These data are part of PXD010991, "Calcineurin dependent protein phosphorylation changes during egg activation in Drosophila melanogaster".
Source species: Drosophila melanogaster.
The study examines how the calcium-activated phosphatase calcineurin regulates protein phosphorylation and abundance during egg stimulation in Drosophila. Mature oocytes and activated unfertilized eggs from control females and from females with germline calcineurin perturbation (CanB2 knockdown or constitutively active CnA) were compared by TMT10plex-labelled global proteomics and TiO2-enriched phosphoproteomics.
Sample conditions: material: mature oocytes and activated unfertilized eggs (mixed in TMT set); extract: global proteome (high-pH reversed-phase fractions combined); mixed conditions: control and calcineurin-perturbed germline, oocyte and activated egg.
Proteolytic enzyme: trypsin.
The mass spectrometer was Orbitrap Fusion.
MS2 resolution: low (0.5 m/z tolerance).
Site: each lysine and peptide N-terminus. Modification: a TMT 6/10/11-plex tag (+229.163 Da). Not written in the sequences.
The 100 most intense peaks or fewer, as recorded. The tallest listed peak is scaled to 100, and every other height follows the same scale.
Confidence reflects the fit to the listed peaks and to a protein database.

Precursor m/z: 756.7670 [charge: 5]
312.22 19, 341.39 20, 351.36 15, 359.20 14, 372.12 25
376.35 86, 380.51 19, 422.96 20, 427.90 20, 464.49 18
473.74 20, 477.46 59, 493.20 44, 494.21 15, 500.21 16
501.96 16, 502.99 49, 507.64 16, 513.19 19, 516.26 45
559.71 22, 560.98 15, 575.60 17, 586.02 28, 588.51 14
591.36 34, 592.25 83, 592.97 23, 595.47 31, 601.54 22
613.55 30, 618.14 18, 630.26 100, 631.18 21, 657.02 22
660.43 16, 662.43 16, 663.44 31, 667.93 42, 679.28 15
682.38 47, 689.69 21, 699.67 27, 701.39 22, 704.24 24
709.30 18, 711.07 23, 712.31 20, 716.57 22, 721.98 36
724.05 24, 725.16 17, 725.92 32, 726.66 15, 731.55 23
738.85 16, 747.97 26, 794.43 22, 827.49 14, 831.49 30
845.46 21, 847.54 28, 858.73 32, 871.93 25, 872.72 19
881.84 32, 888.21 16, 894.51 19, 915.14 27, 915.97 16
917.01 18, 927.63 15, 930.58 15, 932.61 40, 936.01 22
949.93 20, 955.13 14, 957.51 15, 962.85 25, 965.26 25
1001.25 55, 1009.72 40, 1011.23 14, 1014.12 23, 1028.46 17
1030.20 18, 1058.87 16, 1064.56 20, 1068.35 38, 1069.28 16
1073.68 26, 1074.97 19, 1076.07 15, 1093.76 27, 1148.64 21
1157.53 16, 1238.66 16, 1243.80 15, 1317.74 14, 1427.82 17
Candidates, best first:
1. SGAGGAAGSSAADAGDDDVPDLVENFEEVAIADTK | very likely
Elemental formula: C153[13C]8H253N39[15N]2O63
Precursor error: -2.0 ppm
Matched intensity: 23%
Bonds covered: 12 of 34
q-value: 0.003
Protein: Transcription factor BTF3 (bic, Q7KM15)
Position in protein: 124-158
Taxon: Drosophila melanogaster
Precursor neutral mass: 3778.799 Da
Order not fixed by the main ion series: S1-A6, G8-S9, A11-G15, D16-V19, P20-V23, E24-V29, A30-I31
Fragment annotation: y1 376.35; y2 477.46; y3 592.25; y4 663.44; y6 847.54; b6 630.26; b7 701.39; b9 845.46; b10 932.61; b15 1317.74; b19^2+ 881.84; b23^2+ 1093.76; b9-H2O 827.49; b6 13C 631.18